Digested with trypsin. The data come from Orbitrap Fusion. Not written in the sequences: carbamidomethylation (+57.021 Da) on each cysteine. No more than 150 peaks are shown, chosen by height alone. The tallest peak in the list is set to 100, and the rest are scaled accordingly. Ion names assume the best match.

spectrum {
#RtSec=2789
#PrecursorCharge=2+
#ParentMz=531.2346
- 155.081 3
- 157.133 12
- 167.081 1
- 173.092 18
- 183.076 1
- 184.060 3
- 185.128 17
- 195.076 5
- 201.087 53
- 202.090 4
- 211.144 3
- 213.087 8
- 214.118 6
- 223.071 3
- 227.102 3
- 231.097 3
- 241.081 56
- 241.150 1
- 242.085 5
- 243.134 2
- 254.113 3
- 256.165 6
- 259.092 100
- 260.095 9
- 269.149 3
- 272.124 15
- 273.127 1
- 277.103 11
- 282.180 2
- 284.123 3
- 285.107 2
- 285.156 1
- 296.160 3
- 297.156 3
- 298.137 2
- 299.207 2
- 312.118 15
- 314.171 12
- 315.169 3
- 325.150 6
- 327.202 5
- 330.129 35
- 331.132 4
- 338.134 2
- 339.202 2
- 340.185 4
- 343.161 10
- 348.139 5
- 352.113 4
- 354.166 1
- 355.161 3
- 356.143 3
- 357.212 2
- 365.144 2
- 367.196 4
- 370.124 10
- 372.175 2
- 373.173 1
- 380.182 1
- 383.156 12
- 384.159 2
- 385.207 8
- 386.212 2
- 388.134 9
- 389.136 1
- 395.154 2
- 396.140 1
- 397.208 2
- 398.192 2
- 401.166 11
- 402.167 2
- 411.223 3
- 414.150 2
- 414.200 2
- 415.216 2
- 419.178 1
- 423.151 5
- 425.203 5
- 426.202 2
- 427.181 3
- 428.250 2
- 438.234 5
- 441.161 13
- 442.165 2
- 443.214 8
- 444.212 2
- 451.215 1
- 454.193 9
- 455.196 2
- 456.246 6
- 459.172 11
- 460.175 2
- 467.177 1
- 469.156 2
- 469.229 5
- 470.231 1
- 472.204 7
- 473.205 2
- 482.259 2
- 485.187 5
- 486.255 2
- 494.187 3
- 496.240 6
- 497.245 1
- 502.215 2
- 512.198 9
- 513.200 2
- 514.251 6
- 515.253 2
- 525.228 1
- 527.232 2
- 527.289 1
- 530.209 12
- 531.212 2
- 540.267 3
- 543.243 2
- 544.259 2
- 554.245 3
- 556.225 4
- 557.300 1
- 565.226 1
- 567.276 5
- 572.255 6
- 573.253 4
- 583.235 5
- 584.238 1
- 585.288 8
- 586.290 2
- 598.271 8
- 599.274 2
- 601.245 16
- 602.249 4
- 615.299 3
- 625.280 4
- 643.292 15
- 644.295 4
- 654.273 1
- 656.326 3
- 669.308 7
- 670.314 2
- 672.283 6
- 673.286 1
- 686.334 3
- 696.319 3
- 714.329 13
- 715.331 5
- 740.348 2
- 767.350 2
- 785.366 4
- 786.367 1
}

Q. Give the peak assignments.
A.
mz,ion
277.103,y2
348.139,y3
419.178,y4
185.128,b2
314.171,b3
443.214,b4
572.255,b5
643.292,b6
714.329,b7
785.366,b8
259.092,y2-H2O
330.129,y3-H2O
401.166,y4-H2O
472.204,y5-H2O
601.245,y6-H2O
296.160,b3-H2O
425.203,b4-H2O
554.245,b5-H2O
625.280,b6-H2O
696.319,b7-H2O
767.350,b8-H2O
157.133,a2
415.216,a4
544.259,a5
615.299,a6
686.334,a7
214.118,int. AAA
254.113,int. EAA-H2O
272.124,int. EAA
343.161,int. EAAA
370.124,int. EEE-H2O
388.134,int. EEE
459.172,int. AEEE
260.095,y2-H2O 13C
273.127,int. EAA 13C
331.132,y3-H2O 13C
389.136,int. EEE 13C
402.167,y4-H2O 13C
426.202,b4-H2O 13C
460.175,int. AEEE 13C
473.205,y5-H2O 13C
573.253,b5 13C
602.249,y6-H2O 13C
644.295,b6 13C
715.331,b7 13C
786.367,b8 13C

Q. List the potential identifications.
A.
* LAEEEAAAEE: 0.99

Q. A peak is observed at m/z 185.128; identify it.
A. m/z 185.128 is b2: the first 2 residues (LA), charge 1+.

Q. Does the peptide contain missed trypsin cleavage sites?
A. No, none.

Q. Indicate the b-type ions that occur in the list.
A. b2, b3, b4, b5, b6, b7 and b8.